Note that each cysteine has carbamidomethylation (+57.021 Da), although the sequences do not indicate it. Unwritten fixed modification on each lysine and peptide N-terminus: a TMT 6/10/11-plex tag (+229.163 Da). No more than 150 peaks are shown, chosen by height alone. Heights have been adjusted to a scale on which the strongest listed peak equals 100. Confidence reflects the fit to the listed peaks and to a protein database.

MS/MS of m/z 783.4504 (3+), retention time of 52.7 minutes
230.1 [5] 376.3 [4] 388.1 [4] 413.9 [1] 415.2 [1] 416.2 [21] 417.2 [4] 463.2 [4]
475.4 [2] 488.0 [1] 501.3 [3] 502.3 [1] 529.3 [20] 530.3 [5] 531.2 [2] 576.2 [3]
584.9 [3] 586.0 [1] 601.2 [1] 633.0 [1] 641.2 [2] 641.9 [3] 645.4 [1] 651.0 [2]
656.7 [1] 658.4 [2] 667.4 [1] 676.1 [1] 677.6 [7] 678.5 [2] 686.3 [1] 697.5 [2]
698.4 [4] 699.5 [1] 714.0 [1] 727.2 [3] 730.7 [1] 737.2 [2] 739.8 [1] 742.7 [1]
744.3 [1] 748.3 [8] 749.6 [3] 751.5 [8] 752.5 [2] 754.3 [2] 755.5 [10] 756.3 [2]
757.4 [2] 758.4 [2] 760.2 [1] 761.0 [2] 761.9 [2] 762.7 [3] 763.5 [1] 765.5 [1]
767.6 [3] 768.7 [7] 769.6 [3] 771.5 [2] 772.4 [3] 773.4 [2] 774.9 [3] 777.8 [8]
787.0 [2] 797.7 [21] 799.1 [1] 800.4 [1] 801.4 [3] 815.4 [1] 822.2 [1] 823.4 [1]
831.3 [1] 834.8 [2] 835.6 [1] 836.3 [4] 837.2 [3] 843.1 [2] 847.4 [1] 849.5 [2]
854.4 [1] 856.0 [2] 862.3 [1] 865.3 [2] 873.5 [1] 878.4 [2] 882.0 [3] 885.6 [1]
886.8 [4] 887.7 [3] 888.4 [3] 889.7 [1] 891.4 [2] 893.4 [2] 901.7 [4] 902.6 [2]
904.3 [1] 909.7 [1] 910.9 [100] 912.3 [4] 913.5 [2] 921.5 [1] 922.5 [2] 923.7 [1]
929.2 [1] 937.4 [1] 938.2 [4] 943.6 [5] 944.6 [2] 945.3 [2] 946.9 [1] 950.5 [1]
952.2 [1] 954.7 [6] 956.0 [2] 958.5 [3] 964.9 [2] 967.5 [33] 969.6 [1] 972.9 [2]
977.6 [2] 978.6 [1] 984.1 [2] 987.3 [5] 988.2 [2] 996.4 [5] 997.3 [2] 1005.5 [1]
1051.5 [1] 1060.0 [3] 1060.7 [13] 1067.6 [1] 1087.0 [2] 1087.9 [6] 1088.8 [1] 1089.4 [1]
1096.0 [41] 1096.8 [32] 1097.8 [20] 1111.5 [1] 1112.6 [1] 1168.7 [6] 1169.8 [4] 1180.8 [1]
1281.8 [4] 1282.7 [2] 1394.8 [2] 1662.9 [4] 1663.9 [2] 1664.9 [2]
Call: unassigned
Observed mass: 2347.329 Da

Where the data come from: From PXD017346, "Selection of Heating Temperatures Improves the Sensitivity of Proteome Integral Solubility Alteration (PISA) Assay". Sample from Homo sapiens. Experimental condition: material: cell line lysate. The protease used was trypsin. Spectra from Orbitrap Fusion, fragmentation method CID. Fragments were measured at unit resolution, so match them within 0.5 m/z.